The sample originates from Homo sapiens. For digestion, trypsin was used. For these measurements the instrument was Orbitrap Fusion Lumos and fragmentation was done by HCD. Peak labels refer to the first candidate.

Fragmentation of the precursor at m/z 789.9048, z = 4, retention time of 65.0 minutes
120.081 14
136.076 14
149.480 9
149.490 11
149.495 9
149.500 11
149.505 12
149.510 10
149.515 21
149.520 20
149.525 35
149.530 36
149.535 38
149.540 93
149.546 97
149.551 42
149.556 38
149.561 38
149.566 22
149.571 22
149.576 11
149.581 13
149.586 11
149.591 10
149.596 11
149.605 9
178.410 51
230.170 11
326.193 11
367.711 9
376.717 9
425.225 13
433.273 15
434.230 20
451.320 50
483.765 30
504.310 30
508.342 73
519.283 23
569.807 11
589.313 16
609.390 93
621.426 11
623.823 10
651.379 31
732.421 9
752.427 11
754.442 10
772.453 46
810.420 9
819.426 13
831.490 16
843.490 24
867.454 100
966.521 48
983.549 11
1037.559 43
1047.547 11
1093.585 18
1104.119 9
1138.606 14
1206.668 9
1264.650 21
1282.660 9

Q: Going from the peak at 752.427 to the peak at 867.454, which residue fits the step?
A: The two peaks differ by 115.027; this matches aspartate (D), residue mass 115.027.

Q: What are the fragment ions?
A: 451.320 y1, 508.342 y2, 609.390 y3, 772.453 y4, 843.490 y5, 1047.547 y7, 433.273 b1, 504.310 b2, 651.379 b3, 752.427 b4, 867.454 b5, 966.521 b6, 1037.559 b7, 1138.606 b8, 1282.660 b10, 754.442 y4-H2O, 983.549 y7-CH4SO, 1264.650 b10-H2O, 120.081 imm(F), 136.076 imm(Y)

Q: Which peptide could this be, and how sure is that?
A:
* (tmtpro)-QAFTDVATGSLGQGLGAAC(cam)GM(ox)AYTGK(tmtpro), probability 99%

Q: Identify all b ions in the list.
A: b1, b2, b3, b4, b5, b6, b7, b8 and b10.

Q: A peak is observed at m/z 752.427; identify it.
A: m/z 752.427 = b4; the first 4 residues (QAFT), charge 1+.

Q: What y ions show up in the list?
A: y1, y2, y3, y4, y5 and y7.